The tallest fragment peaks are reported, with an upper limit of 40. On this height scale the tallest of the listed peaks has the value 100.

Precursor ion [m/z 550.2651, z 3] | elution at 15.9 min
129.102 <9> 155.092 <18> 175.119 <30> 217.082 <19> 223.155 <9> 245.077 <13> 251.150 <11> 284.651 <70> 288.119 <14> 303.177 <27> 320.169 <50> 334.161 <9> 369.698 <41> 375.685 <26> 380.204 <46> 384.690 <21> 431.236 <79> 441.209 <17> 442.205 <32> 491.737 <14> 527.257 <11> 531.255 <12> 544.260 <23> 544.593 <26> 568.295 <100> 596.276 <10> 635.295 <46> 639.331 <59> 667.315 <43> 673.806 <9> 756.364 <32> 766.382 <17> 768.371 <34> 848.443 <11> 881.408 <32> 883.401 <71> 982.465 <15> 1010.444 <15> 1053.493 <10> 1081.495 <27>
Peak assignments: 175.119 -> y1 | 217.082 -> int SE | 245.077 -> int DE | 284.651 -> y4^2 | 288.119 -> int SEA | 303.177 -> y2 | 320.169 -> y5^2 | 334.161 -> b5^2 | 375.685 -> y6-18^2 | 380.204 -> b2 | 384.690 -> y6^2 | 431.236 -> y3 | 441.209 -> b7^2 | 442.205 -> y7^2 | 491.737 -> y8^2 | 527.257 -> y9^2 | 544.260 -> prec-18^3 | 544.593 -> prec-17^3 | 568.295 -> y4 | 596.276 -> b4 | 635.295 -> y11^2 | 639.331 -> y5 | 667.315 -> b5 | 673.806 -> b11^2 | 756.364 -> y12^2 | 766.382 -> b6 | 768.371 -> y6 | 881.408 -> b7 | 883.401 -> y7 | 982.465 -> y8 | 1010.444 -> b8 | 1053.493 -> a9 | 1081.495 -> b9
Leading candidate: HK[GG]SEAVDEAHQQR
P(correct): 0.99
Molecular formula: C66H105N25O25
Error: +1.3 ppm
Share of listed intensity explained: 90%
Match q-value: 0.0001
Source protein: H-2 class I histocompatibility antigen, D-37 alpha chain (H2-T23, P06339)
Protein's organism: Mus musculus

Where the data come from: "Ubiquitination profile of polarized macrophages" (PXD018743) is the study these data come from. The biological material was derived from Mus musculus. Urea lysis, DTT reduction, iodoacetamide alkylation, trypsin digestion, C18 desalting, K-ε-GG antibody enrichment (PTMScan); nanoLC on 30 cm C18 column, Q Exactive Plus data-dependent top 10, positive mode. Conditions of this sample: material: macrophages; treatment: lipopolysaccharide; extract: K-ε-GG ubiquitin remnant peptide enrichment. enzyme=trypsin. Spectra were acquired by HCD fragmentation.